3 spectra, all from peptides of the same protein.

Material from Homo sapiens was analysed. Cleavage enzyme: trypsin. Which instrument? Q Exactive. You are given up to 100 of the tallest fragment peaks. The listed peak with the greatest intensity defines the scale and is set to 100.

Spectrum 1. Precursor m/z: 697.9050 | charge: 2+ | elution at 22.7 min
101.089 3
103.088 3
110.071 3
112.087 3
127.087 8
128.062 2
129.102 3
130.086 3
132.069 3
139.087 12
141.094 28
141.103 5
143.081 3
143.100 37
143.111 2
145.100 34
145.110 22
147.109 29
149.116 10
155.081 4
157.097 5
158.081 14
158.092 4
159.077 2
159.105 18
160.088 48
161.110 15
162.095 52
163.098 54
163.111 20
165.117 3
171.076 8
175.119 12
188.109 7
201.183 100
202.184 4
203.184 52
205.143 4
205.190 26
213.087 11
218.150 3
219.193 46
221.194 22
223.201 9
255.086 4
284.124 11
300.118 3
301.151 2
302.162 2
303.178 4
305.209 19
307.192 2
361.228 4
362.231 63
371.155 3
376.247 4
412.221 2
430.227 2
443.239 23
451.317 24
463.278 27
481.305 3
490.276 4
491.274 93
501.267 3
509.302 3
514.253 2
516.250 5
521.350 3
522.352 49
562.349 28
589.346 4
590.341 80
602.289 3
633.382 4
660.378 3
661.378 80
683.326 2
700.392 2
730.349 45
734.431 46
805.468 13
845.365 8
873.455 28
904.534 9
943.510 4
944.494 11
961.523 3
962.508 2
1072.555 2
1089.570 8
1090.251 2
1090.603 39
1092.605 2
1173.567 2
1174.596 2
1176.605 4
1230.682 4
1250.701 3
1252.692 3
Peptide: [+304.2054]-GEVAPDAK[+304.2054] 99%
Ions assigned: y1 at 451.317, y2 at 522.352, y4 at 734.431, y5 at 805.468, y6 at 904.534, b1 at 362.231, b2 at 491.274, b3 at 590.341, b4 at 661.378, b6 at 873.455, b7 at 944.494, a2 at 463.278, a3 at 562.349, a4 at 633.382, internal APD at 284.124, whole tag at 305.209

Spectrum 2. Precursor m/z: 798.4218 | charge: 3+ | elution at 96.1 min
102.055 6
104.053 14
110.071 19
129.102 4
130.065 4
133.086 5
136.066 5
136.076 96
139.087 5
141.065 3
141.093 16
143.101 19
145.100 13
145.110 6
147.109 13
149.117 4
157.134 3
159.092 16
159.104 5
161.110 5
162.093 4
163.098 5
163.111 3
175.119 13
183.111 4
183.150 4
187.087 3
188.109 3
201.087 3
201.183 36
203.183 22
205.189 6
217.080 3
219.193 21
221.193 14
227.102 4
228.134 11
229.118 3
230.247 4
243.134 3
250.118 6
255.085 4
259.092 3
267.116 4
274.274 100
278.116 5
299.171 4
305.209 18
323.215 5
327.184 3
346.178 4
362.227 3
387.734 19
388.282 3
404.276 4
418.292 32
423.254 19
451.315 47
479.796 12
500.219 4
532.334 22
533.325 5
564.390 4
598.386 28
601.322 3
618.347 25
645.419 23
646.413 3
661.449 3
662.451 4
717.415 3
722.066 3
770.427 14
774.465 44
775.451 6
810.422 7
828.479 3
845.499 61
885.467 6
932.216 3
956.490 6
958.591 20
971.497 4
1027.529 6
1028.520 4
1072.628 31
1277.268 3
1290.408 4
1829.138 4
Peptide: [+304.2054]-LNLEAINYMAADGDFK[+304.2054] 99%
Ions assigned: y1 at 451.315, y2 at 598.386, y4 at 770.427, y5 at 885.467, y6 at 956.490, y7 at 1027.529, b1 at 418.292, b2 at 532.334, b3 at 645.419, b4 at 774.465, b5 at 845.499, b6 at 958.591, b7 at 1072.628, b5-NH3 at 828.479, internal EA at 201.087, internal NL at 228.134, internal LE at 243.134, internal AIN at 299.171, E immonium at 102.055, M immonium at 104.053, Y immonium at 136.076, whole tag at 305.209

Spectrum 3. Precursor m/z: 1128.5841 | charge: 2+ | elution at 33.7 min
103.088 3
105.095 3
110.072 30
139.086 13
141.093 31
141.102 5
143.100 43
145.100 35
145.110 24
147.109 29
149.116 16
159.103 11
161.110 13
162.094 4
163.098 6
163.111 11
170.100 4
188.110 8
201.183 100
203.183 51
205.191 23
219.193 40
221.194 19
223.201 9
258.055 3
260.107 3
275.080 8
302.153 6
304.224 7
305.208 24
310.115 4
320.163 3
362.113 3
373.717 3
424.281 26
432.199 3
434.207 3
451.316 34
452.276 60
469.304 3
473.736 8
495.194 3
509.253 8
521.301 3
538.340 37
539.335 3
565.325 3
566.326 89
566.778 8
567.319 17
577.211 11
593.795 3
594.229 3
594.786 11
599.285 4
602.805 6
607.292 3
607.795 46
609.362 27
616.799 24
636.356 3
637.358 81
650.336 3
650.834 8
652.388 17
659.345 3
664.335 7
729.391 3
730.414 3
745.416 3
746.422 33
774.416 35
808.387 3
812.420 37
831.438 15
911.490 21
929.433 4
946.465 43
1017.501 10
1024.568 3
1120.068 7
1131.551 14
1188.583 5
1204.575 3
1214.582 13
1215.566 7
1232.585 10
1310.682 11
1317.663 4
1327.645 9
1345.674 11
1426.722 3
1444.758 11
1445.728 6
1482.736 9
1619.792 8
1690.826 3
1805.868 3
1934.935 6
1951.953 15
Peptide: [+304.2054]-FNAHGDANTIVC[+57.0215]NSK[+304.2054] 99%
Ions assigned: y1 at 451.316, y2 at 538.340, y3 at 652.388, y4 at 812.420, y5 at 911.490, y6 at 1024.568, y9 at 1310.682, y11 at 1482.736, y12 at 1619.792, y13 at 1690.826, b1 at 452.276, b2 at 566.326, b3 at 637.358, b4 at 774.416, b5 at 831.438, b6 at 946.465, b7 at 1017.501, b7²⁺ at 509.253, b8 at 1131.551, b9 at 1232.585, b9²⁺ at 616.799, b10 at 1345.674, b11 at 1444.758, b14 at 1805.868, b6-NH3 at 929.433, b9-H2O at 1214.582, b9-NH3 at 1215.566, b9-H2O²⁺ at 607.795, b10-H2O at 1327.645, b10-H2O²⁺ at 664.335, b11-H2O at 1426.722, a1 at 424.281, a3 at 609.362, a4 at 746.422, prec-NH3²⁺ at 1120.068, internal VC[+57.0215] at 260.107, internal C[+57.0215]N at 275.080, internal HGD at 310.115, internal C[+57.0215]NS at 362.113, H immonium at 110.072

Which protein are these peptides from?
Galectin-1 (LGALS1, P09382).

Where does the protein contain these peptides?
GEVAPDAK (22-29), FNAHGDANTIVCNSK (50-64), LNLEAINYMAADGDFK (113-128).

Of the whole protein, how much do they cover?
Of the 135 residues in the protein, the peptides cover 39, or 29%.